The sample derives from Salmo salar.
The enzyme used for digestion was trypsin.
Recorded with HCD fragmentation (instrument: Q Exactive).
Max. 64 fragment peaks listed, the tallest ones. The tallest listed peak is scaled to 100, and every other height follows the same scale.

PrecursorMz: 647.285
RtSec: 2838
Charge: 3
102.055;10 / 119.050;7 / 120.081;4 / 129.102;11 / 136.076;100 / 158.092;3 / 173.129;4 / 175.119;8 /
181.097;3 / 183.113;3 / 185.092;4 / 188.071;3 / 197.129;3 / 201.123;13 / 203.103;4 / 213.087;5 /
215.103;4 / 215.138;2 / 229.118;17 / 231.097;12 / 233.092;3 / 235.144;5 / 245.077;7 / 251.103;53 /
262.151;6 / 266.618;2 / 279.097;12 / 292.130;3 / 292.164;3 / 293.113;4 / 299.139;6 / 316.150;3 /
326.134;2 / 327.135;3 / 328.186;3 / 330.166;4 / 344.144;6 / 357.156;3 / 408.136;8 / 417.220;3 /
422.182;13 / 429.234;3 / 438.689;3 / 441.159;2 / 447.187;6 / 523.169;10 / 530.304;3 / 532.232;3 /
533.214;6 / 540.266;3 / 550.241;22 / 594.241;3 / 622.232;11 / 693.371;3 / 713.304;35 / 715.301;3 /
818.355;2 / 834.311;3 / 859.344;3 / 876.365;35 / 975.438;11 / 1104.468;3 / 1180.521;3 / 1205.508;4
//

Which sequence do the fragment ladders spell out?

The precursor has m/z 647.285 and charge 3+, which gives a neutral mass of 1938.833 Da.

y-ion ladder, read starting at the C-terminus, from H2O plus a proton (19.018):
y1 175.119: +156.101 = R
y2 262.151: +87.032 = S
y3 422.182: +160.031 = C(+57.02)
y4 550.241: +128.059 = Q
y5 713.304: +163.063 = Y
y6 876.365: +163.061 = Y
y7 975.438: +99.073 = V
y8 1104.468: +129.030 = E
y9 1205.508: +101.040 = T
Step from the final y ion to the whole peptide (MH+): 734.33 = residues not identified by this step

b series, read from the N-terminus, starting from a proton (1.007):
b2 279.097: +278.090 = maybe D + Y, or F + M, or M + M(+15.99); order not shown
b3 408.136: +129.039 = E
b4 523.169: +115.033 = D
b5 622.232: +99.063 = V

Given the precursor mass, the b ion at 622.232 and the y ion at 1205.508 break bonds that are 113.11 apart: L/I

These steps get as far as (278.090 Da)EDVLTEVYYQC[Carbamidomethyl]SR, leaving the gaps open. Mass does not tell L from I, so L stands for either.

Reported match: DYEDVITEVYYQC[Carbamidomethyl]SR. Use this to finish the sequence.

DY accounts for the 278.090 gap (calc. 278.090).
Its calculated mass is 1938.831 Da, and the precursor gives 1938.833.

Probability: 99%
Marked peaks: 175.119 -> y1, 262.151 -> y2, 422.182 -> y3, 550.241 -> y4, 713.304 -> y5, 357.156 -> y5^2+, 876.365 -> y6, 438.689 -> y6^2+, 975.438 -> y7, 1104.468 -> y8, 1205.508 -> y9, 279.097 -> b2, 408.136 -> b3, 523.169 -> b4, 622.232 -> b5, 158.092 -> y1-NH3, 532.232 -> y4-H2O, 533.214 -> y4-NH3, 266.618 -> y4-H2O^2+, 859.344 -> y6-NH3, 818.355 -> b7-H2O, 251.103 -> a2, 594.241 -> a5, 197.129 -> IT-H2O internal, 201.123 -> EV-CO internal, 203.103 -> TE-CO internal, 213.087 -> TE-H2O internal, 215.103 -> DV internal, 215.138 -> IT internal, 229.118 -> EV internal, 231.097 -> TE internal, 245.077 -> ED internal, 292.130 -> YQ internal, 293.113 -> YE internal, 299.139 -> YY-CO internal, 326.134 -> EDV-H2O internal, 327.135 -> YY internal, 328.186 -> DVI internal, 330.166 -> TEV internal, 344.144 -> EDV internal, 429.234 -> DVIT internal, 102.055 -> Imm-E, 136.076 -> Imm-Y